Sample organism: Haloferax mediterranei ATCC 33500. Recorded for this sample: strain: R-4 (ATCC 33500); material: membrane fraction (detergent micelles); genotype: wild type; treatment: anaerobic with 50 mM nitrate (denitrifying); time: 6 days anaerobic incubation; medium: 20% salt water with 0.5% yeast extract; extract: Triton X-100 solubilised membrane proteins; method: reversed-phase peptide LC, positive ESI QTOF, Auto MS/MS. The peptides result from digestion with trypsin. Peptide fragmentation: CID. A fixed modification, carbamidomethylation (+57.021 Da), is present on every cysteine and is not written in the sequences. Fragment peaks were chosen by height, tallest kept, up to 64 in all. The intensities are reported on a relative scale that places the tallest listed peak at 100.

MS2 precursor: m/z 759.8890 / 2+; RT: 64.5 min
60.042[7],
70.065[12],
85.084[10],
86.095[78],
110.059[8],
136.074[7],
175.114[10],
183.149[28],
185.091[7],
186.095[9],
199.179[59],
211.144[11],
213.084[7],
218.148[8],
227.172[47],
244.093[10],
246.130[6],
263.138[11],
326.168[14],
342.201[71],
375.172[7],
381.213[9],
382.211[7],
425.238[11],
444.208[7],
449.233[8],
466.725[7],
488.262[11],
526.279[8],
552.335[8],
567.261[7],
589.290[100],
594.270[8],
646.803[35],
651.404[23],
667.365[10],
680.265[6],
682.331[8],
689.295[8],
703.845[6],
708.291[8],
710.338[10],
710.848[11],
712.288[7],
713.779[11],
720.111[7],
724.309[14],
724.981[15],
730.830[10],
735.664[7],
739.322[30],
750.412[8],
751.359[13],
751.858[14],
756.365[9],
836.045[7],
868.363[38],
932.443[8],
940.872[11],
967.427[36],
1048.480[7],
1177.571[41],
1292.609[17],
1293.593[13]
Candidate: LLDPIVEGDADYAK (prob. 99%)
Modifications: none
Monoisotopic mass: 1517.7613 Da
Precursor error: +1.4 ppm
Intensity explained: 69%
Protein match: Dolichyl-phosphate beta-D-mannosyltransferase (wcaA, I3R6H5)
Position in protein: 139-152
Taxon: Haloferax mediterranei
Precursor neutral mass: 1517.763 Da
Residues whose order the peaks leave open: P4-I5, G8-D11, A13-K14
Peaks accounted for:
589.290: y11 2+
86.095: imm. L/I
342.201: b3
199.179: a2
227.172: b2
1177.571: y11
868.363: y8
967.427: y9
646.803: y12 2+
739.322: y7
183.149: int(PI-CO)
651.404: b6
1292.609: y12
326.168: int(LDP)
751.858: p-NH3 2+ isotope
751.359: p-NH3 2+
70.065: imm. P
425.238: int(DPIV)
211.144: int(PI)
244.093: int(GDA)
381.213: y3
552.335: b5
218.148: y2
213.084: int(DP)
185.091: int(DP-CO)
136.074: imm. Y